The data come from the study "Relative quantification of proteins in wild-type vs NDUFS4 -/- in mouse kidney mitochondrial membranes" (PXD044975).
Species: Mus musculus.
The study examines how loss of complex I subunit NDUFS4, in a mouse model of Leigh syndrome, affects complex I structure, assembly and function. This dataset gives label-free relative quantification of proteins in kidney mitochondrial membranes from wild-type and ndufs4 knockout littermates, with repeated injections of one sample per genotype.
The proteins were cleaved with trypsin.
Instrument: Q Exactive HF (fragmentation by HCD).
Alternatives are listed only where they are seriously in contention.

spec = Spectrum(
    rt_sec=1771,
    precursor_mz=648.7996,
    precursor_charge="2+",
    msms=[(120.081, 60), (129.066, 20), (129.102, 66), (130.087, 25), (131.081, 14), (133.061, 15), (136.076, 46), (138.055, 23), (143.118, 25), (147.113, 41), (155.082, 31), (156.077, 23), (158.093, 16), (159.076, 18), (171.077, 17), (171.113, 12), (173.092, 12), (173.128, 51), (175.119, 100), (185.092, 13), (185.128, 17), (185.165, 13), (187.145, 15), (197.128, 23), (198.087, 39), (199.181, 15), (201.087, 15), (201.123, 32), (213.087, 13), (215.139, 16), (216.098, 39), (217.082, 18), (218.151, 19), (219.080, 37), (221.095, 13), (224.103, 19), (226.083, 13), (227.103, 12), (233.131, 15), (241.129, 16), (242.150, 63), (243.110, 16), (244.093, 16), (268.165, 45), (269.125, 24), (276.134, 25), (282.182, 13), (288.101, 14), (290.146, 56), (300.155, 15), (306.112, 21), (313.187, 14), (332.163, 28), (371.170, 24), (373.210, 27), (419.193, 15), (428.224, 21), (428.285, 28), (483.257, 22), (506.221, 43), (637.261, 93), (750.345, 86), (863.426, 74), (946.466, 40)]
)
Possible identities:
1) GASAM(ox)LIMSEDR	near certain
Modifications: oxidation on M5
Precursor mass error: -0.3 ppm
Share of listed intensity explained: 39%
Bonds covered: 9 of 11
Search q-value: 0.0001
Organism: Mus musculus
Cleavage: one end was not made by the enzyme
Residues whose order the peaks leave open: G1-A2, A4-M5
Annotated peaks:
129.066  b2
158.093  y1-NH3
175.119  y1
198.087  b3-H2O
216.098  b3
269.125  b4-H2O
288.101  internal SAM(ox)-H2O
290.146  y2
306.112  internal SAM(ox)
332.163  internal AM(ox)L
419.193  y3
483.257  b6-CH4SO
506.221  y4
637.261  y5
750.345  y6
863.426  y7
946.466  y8-CH4SO